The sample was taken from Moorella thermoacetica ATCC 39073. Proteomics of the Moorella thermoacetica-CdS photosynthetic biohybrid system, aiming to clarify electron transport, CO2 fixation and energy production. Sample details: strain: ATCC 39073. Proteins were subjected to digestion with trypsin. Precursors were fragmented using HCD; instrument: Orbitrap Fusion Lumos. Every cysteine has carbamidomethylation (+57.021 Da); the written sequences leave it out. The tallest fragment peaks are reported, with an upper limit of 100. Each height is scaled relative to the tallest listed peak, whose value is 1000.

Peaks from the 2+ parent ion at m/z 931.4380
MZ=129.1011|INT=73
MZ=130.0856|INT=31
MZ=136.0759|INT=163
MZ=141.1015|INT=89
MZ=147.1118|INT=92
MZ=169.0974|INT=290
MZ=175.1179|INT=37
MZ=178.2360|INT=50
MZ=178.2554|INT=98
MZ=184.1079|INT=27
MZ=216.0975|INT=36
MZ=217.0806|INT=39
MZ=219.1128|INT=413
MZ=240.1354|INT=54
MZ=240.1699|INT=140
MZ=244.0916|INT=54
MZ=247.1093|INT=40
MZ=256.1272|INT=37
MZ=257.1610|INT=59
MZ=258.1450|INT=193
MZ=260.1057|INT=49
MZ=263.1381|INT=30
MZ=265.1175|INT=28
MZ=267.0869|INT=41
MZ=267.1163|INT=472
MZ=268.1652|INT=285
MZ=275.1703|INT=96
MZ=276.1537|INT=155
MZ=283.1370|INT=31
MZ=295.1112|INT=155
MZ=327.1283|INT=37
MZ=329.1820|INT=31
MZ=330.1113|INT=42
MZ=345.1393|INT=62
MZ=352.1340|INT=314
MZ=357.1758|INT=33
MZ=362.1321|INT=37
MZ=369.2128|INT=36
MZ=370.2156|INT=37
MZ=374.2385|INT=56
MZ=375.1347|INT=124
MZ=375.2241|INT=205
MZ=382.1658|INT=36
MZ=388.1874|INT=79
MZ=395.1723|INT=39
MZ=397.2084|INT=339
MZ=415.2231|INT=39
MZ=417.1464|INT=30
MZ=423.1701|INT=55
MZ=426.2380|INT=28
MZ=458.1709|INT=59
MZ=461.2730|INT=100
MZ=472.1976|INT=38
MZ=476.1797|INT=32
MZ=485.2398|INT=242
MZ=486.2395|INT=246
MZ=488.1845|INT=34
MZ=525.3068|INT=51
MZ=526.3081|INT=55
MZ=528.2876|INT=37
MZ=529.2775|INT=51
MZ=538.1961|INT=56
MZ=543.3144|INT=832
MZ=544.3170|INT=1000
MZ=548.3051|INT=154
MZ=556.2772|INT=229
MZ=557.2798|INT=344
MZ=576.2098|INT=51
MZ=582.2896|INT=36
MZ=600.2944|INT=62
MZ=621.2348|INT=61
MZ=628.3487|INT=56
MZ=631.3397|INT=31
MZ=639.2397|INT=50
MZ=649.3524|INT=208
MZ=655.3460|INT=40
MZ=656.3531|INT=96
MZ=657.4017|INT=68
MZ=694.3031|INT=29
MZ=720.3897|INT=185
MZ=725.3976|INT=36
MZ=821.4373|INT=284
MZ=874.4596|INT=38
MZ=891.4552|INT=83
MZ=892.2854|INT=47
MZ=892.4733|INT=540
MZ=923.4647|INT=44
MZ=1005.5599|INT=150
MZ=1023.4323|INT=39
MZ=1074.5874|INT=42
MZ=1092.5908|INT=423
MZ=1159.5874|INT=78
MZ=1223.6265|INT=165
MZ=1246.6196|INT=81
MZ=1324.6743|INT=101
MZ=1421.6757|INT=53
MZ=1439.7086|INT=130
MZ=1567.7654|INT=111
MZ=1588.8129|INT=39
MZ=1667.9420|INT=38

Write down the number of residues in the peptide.
Residue count: 18.

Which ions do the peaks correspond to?
147.11 y1, 275.17 y2, 374.24 y3, 461.27 y4, 548.31 y5, 649.35 y6, 720.39 y7, 821.44 y8, 892.47 y9, 1005.56 y10, 1092.59 y11, 1223.63 y12, 1324.67 y13, 1439.71 y14, 1567.77 y16, 295.11 b2, 352.13 b3, 423.17 b4, 538.20 b5, 639.24 b6, 129.10 y1-H2O, 130.09 y1-NH3, 257.16 y2-H2O, 258.15 y2-NH3, 631.34 y6-H2O, 874.46 y9-H2O, 1074.59 y11-H2O, 621.23 b6-H2O, 1023.43 b10-H2O, 267.12 a2, 395.17 a4, 244.09 int. GAD, 260.11 int. MGA, 345.14 int. GADT, 375.13 int. MGAD, 136.08 Imm-Y

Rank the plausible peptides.
YMGADTMSIATATSSVQK
ID confidence: firm

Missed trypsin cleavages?
Count: 0.

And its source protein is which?
Aspartate carbamoyltransferase catalytic subunit (pyrB, Q2RK43), residues 69 to 86.

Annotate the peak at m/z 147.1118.
m/z 147.1118, ion y1, the last residue (K), charge 1+.